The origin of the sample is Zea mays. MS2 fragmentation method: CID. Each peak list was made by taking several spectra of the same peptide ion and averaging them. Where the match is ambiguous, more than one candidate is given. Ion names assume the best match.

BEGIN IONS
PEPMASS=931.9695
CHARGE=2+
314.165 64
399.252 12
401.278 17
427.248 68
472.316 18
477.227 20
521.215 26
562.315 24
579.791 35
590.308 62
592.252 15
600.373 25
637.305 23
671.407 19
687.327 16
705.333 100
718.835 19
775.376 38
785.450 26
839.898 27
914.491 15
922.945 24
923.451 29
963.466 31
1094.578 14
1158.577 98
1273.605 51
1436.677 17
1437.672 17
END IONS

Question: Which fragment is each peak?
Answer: 401.28: y(3), 472.32: y(4), 600.37: y(6), 671.41: y(7), 785.45: y(8), 914.49: y(9), 1158.58: y(11), 579.79: y(11)²⁺, 1273.61: y(12), 637.31: y(12)²⁺, 1436.68: y(13), 718.84: y(13)²⁺, 775.38: y(14)²⁺, 839.90: y(15)²⁺, 314.17: b(3), 427.25: b(4), 590.31: b(5), 705.33: b(6), 1094.58: y(11)-CH4SO, 687.33: b(6)-H2O, 399.25: a(4), 562.32: a(5), 922.95: p-H2O²⁺, 923.45: p-NH3²⁺, 521.22: ELYD internal, 1437.67: y(13) isotope

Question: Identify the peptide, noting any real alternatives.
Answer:
#1 AIELYDPM[Oxidation]ENAGAALIR (confidence 0.99)

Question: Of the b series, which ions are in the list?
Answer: b3, b4, b5 and b6.